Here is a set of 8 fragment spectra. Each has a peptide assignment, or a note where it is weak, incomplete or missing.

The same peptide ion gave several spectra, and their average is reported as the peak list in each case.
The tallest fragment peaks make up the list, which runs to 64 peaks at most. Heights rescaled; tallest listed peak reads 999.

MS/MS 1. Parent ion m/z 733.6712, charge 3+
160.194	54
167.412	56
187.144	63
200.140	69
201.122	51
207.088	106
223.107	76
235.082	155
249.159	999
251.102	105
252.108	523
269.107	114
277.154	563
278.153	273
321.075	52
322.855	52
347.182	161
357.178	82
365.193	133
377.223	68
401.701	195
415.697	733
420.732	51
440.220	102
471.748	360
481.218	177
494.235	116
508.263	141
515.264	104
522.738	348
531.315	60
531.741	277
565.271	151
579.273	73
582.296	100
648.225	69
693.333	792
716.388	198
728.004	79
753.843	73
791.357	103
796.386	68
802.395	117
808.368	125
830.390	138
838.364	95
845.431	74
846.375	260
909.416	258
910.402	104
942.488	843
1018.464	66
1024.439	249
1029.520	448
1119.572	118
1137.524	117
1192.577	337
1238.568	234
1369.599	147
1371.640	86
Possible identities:
* HNIEAQHMTIDTN[Deamidated]GQMVMK - 0.99
Bond coverage: 15 of 18
Assignments:
160.194	54	unknown
167.412	56	unknown
187.144	63	unknown
200.140	69	unknown
201.122	51	unknown
207.088	106	unknown
223.107	76	unknown
235.082	155	b2-NH3
249.159	999	unknown
251.102	105	unknown
252.108	523	b2
269.107	114	int. HM
277.154	563	unknown
278.153	273	y2
321.075	52	unknown
322.855	52	unknown
347.182	161	unknown
357.178	82	int. NIE
365.193	133	b3
377.223	68	y3
401.701	195	unknown
415.697	733	b7^2
420.732	51	unknown
440.220	102	unknown
471.748	360	unknown
481.218	177	b8^2
494.235	116	b4
508.263	141	y4
515.264	104	unknown
522.738	348	b9-H2O^2
531.315	60	unknown
531.741	277	b9^2
565.271	151	b5
579.273	73	b10-H2O^2
582.296	100	unknown
648.225	69	unknown
693.333	792	b6
716.388	198	unknown
728.004	79	prec-NH3^3
753.843	73	b13^2
791.357	103	unknown
796.386	68	unknown
802.395	117	a7
808.368	125	y7
830.390	138	b7
838.364	95	unknown
845.431	74	unknown
846.375	260	b15^2
909.416	258	y8
910.402	104	unknown
942.488	843	unknown
1018.464	66	unknown
1024.439	249	y9
1029.520	448	unknown
1119.572	118	unknown
1137.524	117	y10
1192.577	337	unknown
1238.568	234	y11
1369.599	147	y12
1371.640	86	unknown

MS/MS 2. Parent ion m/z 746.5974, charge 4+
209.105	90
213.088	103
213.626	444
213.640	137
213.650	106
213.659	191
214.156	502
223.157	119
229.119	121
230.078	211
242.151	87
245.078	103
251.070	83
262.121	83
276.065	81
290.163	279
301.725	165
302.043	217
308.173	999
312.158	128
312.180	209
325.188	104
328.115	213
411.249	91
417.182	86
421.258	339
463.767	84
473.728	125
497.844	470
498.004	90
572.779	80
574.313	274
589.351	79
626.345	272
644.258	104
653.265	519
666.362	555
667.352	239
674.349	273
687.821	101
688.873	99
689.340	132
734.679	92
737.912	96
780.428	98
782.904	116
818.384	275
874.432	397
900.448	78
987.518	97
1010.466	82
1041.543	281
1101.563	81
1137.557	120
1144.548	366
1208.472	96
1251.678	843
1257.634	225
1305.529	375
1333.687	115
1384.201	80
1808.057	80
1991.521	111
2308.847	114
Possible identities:
* GLHIPAVTHVFN[Deamidated]YDLPDDC[Carbamidomethyl]EDYVHR - 0.90
Bond coverage: 11 of 24
Assignments:
209.105	90	unknown
213.088	103	unknown
213.626	444	unknown
213.640	137	unknown
213.650	106	unknown
213.659	191	unknown
214.156	502	unknown
223.157	119	unknown
229.119	121	unknown
230.078	211	unknown
242.151	87	unknown
245.078	103	unknown
251.070	83	unknown
262.121	83	unknown
276.065	81	unknown
290.163	279	b3-H2O
301.725	165	unknown
302.043	217	unknown
308.173	999	b3
312.158	128	unknown
312.180	209	y2
325.188	104	unknown
328.115	213	int. PDD
411.249	91	y3
417.182	86	unknown
421.258	339	b4
463.767	84	b9^2
473.728	125	unknown
497.844	470	unknown
498.004	90	unknown
572.779	80	unknown
574.313	274	y4
589.351	79	b6
626.345	272	unknown
644.258	104	y10-H2O^2
653.265	519	y10^2
666.362	555	unknown
667.352	239	unknown
674.349	273	unknown
687.821	101	unknown
688.873	99	unknown
689.340	132	y5
734.679	92	unknown
737.912	96	unknown
780.428	98	unknown
782.904	116	unknown
818.384	275	y6
874.432	397	unknown
900.448	78	unknown
987.518	97	unknown
1010.466	82	unknown
1041.543	281	unknown
1101.563	81	unknown
1137.557	120	unknown
1144.548	366	unknown
1208.472	96	y9
1251.678	843	unknown
1257.634	225	unknown
1305.529	375	y10
1333.687	115	unknown
1384.201	80	unknown
1808.057	80	unknown
1991.521	111	unknown
2308.847	114	unknown

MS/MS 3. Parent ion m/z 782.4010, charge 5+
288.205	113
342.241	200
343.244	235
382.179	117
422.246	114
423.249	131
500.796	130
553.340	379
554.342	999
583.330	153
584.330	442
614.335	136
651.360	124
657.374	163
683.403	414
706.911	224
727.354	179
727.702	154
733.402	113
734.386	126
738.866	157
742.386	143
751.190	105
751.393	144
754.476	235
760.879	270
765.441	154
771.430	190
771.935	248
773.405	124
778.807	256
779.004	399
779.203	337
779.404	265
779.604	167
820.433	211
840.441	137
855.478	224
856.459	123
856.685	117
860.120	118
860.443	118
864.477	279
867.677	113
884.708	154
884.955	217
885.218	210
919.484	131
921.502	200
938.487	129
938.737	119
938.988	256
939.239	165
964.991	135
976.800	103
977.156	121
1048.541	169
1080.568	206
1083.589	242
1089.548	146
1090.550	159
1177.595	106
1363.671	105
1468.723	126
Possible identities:
* GVSKLEVN[Deamidated]HDHLLEELDHNWEVLAEPIQTVMRR - 0.70
* GVSKLEVNHDHLLEELDHN[Deamidated]WEVLAEPIQTVMRR - 0.20
Assignments for the leading candidate:
288.205	113	unknown
342.241	200	unknown
343.244	235	unknown
382.179	117	unknown
422.246	114	unknown
423.249	131	unknown
500.796	130	y8^2
553.340	379	unknown
554.342	999	unknown
583.330	153	unknown
584.330	442	unknown
614.335	136	unknown
651.360	124	unknown
657.374	163	y11^2
683.403	414	unknown
706.911	224	y12^2
727.354	179	unknown
727.702	154	b19^3
733.402	113	unknown
734.386	126	unknown
738.866	157	unknown
742.386	143	unknown
751.190	105	y31^5
751.393	144	y31^5 isotope
754.476	235	unknown
760.879	270	unknown
765.441	154	unknown
771.430	190	y13^2
771.935	248	y13^2 isotope
773.405	124	y6-NH3
778.807	256	prec-H2O^5
779.004	399	prec-NH3^5
779.203	337	prec-NH3^5 isotope
779.404	265	y19^3
779.604	167	unknown
820.433	211	unknown
840.441	137	unknown
855.478	224	y14-H2O^2
856.459	123	unknown
856.685	117	unknown
860.120	118	y21^3
860.443	118	y21^3 isotope
864.477	279	y14^2
867.677	113	unknown
884.708	154	unknown
884.955	217	unknown
885.218	210	unknown
919.484	131	unknown
921.502	200	y15^2
938.487	129	unknown
938.737	119	unknown
938.988	256	unknown
939.239	165	unknown
964.991	135	unknown
976.800	103	unknown
977.156	121	unknown
1048.541	169	unknown
1080.568	206	b10
1083.589	242	unknown
1089.548	146	unknown
1090.550	159	unknown
1177.595	106	unknown
1363.671	105	unknown
1468.723	126	unknown

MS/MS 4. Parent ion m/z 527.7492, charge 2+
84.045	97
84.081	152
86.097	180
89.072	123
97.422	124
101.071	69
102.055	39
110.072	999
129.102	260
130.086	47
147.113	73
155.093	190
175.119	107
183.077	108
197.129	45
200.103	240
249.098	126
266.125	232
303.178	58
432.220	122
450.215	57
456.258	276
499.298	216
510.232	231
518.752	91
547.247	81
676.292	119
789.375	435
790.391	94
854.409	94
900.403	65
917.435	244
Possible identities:
* HQLEN[Deamidated]EAGR - 0.99
Bond coverage: 7 of 8
Assignments:
84.045	97	immonium E-H2O
84.081	152	unknown
86.097	180	immonium L/I
89.072	123	unknown
97.422	124	unknown
101.071	69	immonium Q
102.055	39	immonium E
110.072	999	immonium H
129.102	260	unknown
130.086	47	unknown
147.113	73	unknown
155.093	190	unknown
175.119	107	y1
183.077	108	unknown
197.129	45	unknown
200.103	240	unknown
249.098	126	b2-NH3
266.125	232	b2
303.178	58	y3
432.220	122	y4
450.215	57	y8-H2O^2
456.258	276	unknown
499.298	216	unknown
510.232	231	unknown
518.752	91	unknown
547.247	81	y5
676.292	119	y6
789.375	435	y7
790.391	94	y7 isotope
854.409	94	unknown
900.403	65	y8-NH3
917.435	244	y8

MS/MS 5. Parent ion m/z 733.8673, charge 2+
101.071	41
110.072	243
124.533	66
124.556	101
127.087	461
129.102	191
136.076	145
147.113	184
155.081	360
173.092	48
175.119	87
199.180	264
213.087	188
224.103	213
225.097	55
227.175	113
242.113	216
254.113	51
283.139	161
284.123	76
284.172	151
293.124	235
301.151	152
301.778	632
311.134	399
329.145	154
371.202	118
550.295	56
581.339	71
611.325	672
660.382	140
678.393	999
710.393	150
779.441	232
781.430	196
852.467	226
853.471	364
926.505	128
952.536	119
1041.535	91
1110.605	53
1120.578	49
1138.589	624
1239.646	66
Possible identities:
* GPSSPDFTPPLSHK - 0.99
Bond coverage: 11 of 13
Assignments:
101.071	41	unknown
110.072	243	immonium H
124.533	66	unknown
124.556	101	unknown
127.087	461	a2
129.102	191	y1-H2O
136.076	145	unknown
147.113	184	y1
155.081	360	b2
173.092	48	unknown
175.119	87	unknown
199.180	264	unknown
213.087	188	int. PD
224.103	213	b3-H2O
225.097	55	int. SH
227.175	113	unknown
242.113	216	b3
254.113	51	unknown
283.139	161	unknown
284.123	76	unknown
284.172	151	y2
293.124	235	unknown
301.151	152	a4
301.778	632	unknown
311.134	399	b4-H2O
329.145	154	b4
371.202	118	y3
550.295	56	unknown
581.339	71	y5
611.325	672	unknown
660.382	140	y6-H2O
678.393	999	y6
710.393	150	unknown
779.441	232	y7
781.430	196	unknown
852.467	226	unknown
853.471	364	unknown
926.505	128	y8
952.536	119	unknown
1041.535	91	y9
1110.605	53	unknown
1120.578	49	y10-H2O
1138.589	624	y10
1239.646	66	unknown

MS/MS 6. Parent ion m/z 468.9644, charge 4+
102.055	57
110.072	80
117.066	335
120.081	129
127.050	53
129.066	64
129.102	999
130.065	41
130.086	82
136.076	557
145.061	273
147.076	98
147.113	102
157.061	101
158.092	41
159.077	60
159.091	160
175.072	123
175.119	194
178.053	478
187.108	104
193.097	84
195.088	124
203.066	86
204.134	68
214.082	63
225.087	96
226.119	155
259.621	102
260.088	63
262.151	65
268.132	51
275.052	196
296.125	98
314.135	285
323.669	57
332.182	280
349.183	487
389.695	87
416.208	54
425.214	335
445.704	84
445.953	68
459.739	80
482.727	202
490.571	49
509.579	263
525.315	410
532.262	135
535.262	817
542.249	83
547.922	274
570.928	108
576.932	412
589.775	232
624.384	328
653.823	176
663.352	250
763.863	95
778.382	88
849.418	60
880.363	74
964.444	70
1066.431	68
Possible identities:
* GSSDGYKDVDADKWSSR - 0.99
Bond coverage: 15 of 16
Assignments:
102.055	57	unknown
110.072	80	unknown
117.066	335	a2
120.081	129	unknown
127.050	53	b2-H2O
129.066	64	unknown
129.102	999	unknown
130.065	41	unknown
130.086	82	unknown
136.076	557	immonium Y
145.061	273	b2
147.076	98	int. SS-CO
147.113	102	unknown
157.061	101	int. SS-H2O
158.092	41	y1-NH3
159.077	60	unknown
159.091	160	immonium W
175.072	123	int. SS
175.119	194	y1
178.053	478	unknown
187.108	104	unknown
193.097	84	unknown
195.088	124	unknown
203.066	86	int. SD
204.134	68	unknown
214.082	63	b3-H2O
225.087	96	unknown
226.119	155	unknown
259.621	102	y4-NH3^2
260.088	63	int. SDG
262.151	65	y2
268.132	51	y4^2
275.052	196	unknown
296.125	98	unknown
314.135	285	unknown
323.669	57	y5-NH3^2
332.182	280	y5^2
349.183	487	y3
389.695	87	y6^2
416.208	54	y7-H2O^2
425.214	335	y7^2
445.704	84	unknown
445.953	68	unknown
459.739	80	unknown
482.727	202	y8^2
490.571	49	y12^3
509.579	263	y13^3
525.315	410	unknown
532.262	135	y9^2
535.262	817	y4
542.249	83	unknown
547.922	274	y14^3
570.928	108	unknown
576.932	412	y15^3
589.775	232	y10^2
624.384	328	unknown
653.823	176	y11^2
663.352	250	y5
763.863	95	y13^2
778.382	88	y6
849.418	60	y7
880.363	74	unknown
964.444	70	y8
1066.431	68	unknown

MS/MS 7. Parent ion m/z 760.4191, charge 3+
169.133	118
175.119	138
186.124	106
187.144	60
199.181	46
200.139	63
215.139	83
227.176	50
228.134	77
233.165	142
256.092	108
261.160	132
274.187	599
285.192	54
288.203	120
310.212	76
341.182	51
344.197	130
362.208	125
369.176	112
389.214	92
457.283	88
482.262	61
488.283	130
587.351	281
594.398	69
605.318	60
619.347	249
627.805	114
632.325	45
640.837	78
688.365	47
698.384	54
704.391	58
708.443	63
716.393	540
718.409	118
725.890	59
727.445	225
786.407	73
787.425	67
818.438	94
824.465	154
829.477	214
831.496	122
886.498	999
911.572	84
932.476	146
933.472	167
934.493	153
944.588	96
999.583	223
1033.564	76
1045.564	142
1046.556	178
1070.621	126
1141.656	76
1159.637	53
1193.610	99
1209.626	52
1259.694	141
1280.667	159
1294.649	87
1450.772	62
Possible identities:
* GKVPVINPN[Deamidated]SMAALGIEVVDVR - 0.98
Bond coverage: 15 of 21
Assignments:
169.133	118	unknown
175.119	138	y1
186.124	106	b2
187.144	60	unknown
199.181	46	unknown
200.139	63	int. IN-CO
215.139	83	unknown
227.176	50	unknown
228.134	77	int. IN
233.165	142	unknown
256.092	108	unknown
261.160	132	unknown
274.187	599	y2
285.192	54	b3
288.203	120	unknown
310.212	76	int. PVI
341.182	51	unknown
344.197	130	unknown
362.208	125	unknown
369.176	112	unknown
389.214	92	y3
457.283	88	unknown
482.262	61	unknown
488.283	130	y4
587.351	281	y5
594.398	69	b6
605.318	60	b12^2
619.347	249	unknown
627.805	114	unknown
632.325	45	b13-NH3^2
640.837	78	b13^2
688.365	47	unknown
698.384	54	y6-H2O
704.391	58	unknown
708.443	63	b7
716.393	540	y6
718.409	118	unknown
725.890	59	b15^2
727.445	225	unknown
786.407	73	y15^2
787.425	67	unknown
818.438	94	unknown
824.465	154	unknown
829.477	214	y7
831.496	122	unknown
886.498	999	y8
911.572	84	unknown
932.476	146	unknown
933.472	167	unknown
934.493	153	unknown
944.588	96	unknown
999.583	223	y9
1033.564	76	unknown
1045.564	142	unknown
1046.556	178	unknown
1070.621	126	y10
1141.656	76	y11
1159.637	53	unknown
1193.610	99	unknown
1209.626	52	b12
1259.694	141	unknown
1280.667	159	b13
1294.649	87	unknown
1450.772	62	b15

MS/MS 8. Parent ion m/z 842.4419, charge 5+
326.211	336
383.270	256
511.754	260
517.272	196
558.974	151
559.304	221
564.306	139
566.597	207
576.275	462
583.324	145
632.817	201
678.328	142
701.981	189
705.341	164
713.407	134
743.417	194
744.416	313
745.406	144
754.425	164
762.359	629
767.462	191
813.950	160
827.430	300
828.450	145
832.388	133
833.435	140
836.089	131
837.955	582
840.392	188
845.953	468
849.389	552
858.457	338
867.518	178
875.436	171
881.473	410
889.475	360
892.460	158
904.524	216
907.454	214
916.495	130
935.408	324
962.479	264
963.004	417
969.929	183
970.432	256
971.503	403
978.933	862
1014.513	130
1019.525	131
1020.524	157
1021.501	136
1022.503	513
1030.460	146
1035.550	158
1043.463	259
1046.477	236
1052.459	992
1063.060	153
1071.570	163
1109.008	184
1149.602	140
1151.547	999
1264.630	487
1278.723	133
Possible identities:
* GLVLIEELLVKEGIM[Oxidation]DEGESLYSPANIMLMHHVTAALR - 0.90
Bond coverage: 11 of 37
Assignments:
326.211	336	unknown
383.270	256	b4
511.754	260	unknown
517.272	196	unknown
558.974	151	y15^3
559.304	221	y15^3 isotope
564.306	139	unknown
566.597	207	unknown
576.275	462	unknown
583.324	145	unknown
632.817	201	unknown
678.328	142	unknown
701.981	189	unknown
705.341	164	unknown
713.407	134	unknown
743.417	194	unknown
744.416	313	unknown
745.406	144	y13-NH3^2
754.425	164	b7
762.359	629	unknown
767.462	191	y7
813.950	160	unknown
827.430	300	unknown
828.450	145	unknown
832.388	133	unknown
833.435	140	unknown
836.089	131	unknown
837.955	582	y15^2
840.392	188	unknown
845.953	468	unknown
849.389	552	unknown
858.457	338	unknown
867.518	178	b8
875.436	171	unknown
881.473	410	y16^2
889.475	360	unknown
892.460	158	unknown
904.524	216	y8
907.454	214	unknown
916.495	130	unknown
935.408	324	unknown
962.479	264	unknown
963.004	417	y17^2
969.929	183	unknown
970.432	256	unknown
971.503	403	unknown
978.933	862	unknown
1014.513	130	unknown
1019.525	131	y18^2
1020.524	157	unknown
1021.501	136	unknown
1022.503	513	unknown
1030.460	146	unknown
1035.550	158	y9
1043.463	259	unknown
1046.477	236	unknown
1052.459	992	unknown
1063.060	153	y19^2
1071.570	163	unknown
1109.008	184	unknown
1149.602	140	unknown
1151.547	999	unknown
1264.630	487	unknown
1278.723	133	unknown

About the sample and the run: The sample is from Escherichia coli. Fragment ions were generated by HCD.